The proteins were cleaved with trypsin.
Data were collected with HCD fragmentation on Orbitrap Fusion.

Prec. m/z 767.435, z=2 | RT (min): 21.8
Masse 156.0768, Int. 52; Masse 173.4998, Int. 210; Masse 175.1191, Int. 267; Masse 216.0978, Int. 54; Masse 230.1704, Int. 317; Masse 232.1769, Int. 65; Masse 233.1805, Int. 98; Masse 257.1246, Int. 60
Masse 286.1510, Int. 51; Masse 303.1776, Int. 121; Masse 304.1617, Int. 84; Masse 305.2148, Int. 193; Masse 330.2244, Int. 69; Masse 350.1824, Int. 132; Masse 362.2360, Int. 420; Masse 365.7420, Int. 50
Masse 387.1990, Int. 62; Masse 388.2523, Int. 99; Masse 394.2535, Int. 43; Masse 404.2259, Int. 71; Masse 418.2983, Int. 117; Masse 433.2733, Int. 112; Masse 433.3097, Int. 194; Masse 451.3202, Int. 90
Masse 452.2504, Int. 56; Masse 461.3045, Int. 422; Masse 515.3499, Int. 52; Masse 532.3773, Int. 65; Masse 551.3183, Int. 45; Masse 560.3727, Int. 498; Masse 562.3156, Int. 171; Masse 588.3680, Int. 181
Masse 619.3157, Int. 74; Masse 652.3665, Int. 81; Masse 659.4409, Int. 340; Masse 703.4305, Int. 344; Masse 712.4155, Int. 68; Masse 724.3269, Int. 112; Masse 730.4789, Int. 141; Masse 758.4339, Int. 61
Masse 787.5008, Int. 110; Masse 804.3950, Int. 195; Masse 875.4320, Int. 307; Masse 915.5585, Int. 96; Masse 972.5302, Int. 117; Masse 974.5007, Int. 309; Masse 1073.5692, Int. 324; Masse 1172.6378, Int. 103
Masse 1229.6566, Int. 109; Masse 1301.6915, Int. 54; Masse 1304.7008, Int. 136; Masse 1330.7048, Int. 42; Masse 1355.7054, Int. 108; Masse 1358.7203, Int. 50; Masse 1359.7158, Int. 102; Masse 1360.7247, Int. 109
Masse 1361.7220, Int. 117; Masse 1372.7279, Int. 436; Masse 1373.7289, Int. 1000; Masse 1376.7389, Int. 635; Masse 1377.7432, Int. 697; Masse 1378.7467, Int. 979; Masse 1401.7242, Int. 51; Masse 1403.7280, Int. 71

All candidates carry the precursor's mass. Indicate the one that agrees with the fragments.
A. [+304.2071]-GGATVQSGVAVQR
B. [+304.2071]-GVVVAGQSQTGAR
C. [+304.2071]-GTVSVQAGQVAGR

B
Ion types: b and y; matched: 4 for A, 16 for B and 5 for C.

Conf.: 99%
Interpreted peaks:
- 175.1191: y1
- 303.1776: y3
- 404.2259: y4
- 619.3157: y6
- 804.3950: y8
- 875.4320: y9
- 974.5007: y10
- 1073.5692: y11
- 1172.6378: y12
- 362.2360: b1
- 461.3045: b2
- 560.3727: b3
- 659.4409: b4
- 730.4789: b5
- 787.5008: b6
- 915.5585: b7
- 286.1510: y3-NH3
- 387.1990: y4-NH3
- 433.3097: a2
- 532.3773: a3
- 758.4339: precursor-H2O++
- 257.1246: int(AGQ)
- 305.2148: tag ion